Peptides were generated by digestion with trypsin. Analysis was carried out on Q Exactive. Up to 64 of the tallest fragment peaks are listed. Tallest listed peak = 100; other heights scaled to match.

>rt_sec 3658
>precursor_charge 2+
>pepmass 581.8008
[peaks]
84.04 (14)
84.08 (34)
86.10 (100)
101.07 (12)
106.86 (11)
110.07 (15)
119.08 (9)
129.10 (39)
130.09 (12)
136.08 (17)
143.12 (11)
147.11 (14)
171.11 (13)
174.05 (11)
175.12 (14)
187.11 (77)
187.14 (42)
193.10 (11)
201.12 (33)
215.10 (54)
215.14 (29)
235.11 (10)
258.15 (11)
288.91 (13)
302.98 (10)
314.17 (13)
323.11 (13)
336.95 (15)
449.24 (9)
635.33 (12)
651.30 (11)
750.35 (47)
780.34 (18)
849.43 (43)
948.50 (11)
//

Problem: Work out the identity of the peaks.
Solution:
mz,ion
147.11,y1
449.24,y5
635.33,y7
750.35,y8
849.43,y9
948.50,y10
215.10,b2
314.17,b3
129.10,y1-H2O
130.09,y1-NH3
187.11,a2
84.08,immonium K-NH3

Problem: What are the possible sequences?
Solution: DVVVDSVTGSGK
Confidence in the match: high

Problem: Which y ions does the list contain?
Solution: y1, y5, y7, y8, y9 and y10.

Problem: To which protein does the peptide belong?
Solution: ATP-dependent rRNA helicase SPB4 (SPB4, P25808), residues 46 to 57.